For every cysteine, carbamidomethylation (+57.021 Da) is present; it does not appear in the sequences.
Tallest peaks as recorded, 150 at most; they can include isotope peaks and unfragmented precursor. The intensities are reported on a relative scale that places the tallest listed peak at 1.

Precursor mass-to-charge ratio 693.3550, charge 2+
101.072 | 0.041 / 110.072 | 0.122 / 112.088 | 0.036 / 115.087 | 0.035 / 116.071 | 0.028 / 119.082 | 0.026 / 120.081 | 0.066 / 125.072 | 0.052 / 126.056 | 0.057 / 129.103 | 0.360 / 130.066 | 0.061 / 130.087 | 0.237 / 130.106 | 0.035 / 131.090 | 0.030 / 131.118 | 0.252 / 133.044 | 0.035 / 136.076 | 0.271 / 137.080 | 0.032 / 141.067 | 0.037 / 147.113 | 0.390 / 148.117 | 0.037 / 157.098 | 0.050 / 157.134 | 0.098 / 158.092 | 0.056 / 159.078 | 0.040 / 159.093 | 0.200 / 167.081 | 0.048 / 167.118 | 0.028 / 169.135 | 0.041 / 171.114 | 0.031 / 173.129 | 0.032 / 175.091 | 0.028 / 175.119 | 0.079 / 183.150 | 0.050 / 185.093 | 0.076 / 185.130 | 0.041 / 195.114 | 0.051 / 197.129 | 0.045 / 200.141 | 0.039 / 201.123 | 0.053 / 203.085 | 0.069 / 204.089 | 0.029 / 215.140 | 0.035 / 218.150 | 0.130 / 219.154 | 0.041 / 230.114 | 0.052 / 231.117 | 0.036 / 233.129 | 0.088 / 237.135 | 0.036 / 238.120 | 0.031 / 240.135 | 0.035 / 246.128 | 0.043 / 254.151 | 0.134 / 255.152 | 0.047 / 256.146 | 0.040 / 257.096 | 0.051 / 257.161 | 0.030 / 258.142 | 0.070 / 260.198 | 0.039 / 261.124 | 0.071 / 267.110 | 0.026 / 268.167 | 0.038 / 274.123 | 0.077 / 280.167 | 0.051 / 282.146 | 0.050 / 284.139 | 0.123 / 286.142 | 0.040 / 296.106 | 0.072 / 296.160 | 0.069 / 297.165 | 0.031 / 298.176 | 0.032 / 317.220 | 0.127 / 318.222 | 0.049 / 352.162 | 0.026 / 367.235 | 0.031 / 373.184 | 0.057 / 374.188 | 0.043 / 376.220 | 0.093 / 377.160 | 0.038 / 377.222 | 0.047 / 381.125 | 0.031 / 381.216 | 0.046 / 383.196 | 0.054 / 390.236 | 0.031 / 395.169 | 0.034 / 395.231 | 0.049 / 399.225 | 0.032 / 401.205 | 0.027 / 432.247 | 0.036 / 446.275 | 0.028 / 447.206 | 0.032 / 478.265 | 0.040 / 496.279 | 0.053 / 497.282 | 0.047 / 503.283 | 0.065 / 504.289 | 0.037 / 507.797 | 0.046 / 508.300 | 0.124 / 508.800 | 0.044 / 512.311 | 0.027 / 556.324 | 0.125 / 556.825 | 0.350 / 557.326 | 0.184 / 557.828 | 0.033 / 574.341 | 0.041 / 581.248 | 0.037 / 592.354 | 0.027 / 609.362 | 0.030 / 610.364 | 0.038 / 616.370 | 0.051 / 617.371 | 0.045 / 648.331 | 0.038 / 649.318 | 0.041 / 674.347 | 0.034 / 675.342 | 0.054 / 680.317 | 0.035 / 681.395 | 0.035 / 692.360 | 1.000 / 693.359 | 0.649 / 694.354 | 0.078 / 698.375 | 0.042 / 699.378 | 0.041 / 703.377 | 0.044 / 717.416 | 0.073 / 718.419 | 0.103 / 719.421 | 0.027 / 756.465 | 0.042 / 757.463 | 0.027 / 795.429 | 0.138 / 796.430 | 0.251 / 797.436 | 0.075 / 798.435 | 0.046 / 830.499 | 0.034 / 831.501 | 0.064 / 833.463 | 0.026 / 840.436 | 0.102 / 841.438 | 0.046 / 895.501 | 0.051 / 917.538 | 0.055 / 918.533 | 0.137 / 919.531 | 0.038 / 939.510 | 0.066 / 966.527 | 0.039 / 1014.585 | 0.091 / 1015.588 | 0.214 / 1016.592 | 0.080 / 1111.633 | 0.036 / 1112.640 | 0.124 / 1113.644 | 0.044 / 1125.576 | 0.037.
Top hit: YPWVHEQWLK [99%]
Mods: none; Calculated monoisotopic mass: 1384.6928 Da; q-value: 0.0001; From protein: Cytochrome c1, heme protein, mitochondrial (cyt-1, P07142); Location: 83-92; Observed mass: 1384.695 Da
Fragment matches: 101.07 [imm Q], 110.07 [imm H], 129.10 [y1-H2O], 130.09 [y1-NH3], 130.11 [y1-H2O iso1], 131.09 [y1-NH3 iso1], 136.08 [imm Y], 137.08 [imm Y iso1], 147.11 [y1], 148.12 [y1 iso1], 159.09 [imm W], 233.13 [a2], 260.20 [y2], 261.12 [b2], 377.16 [internal HEQ-H2O], 395.17 [internal HEQ], 446.28 [y3], 447.21 [b3], 556.32 [y4-H2O], 574.34 [y4], 581.25 [internal HEQW], 693.36 [parent++], 703.38 [y5], 840.44 [y6], 841.44 [y6 iso1], 939.51 [y7], 1125.58 [y8]

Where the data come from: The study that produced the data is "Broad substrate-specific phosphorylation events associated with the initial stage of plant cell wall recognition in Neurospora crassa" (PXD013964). The sample was sourced from Neurospora crassa. Sample details: strain: FGSC 2489; genotype: wild type; medium: Vogel's salts, pre-grown on 2% sucrose; treatment: D-xylose; dose: 2 mM; time: 2 minute. Digest: trypsin. Measured on Q Exactive.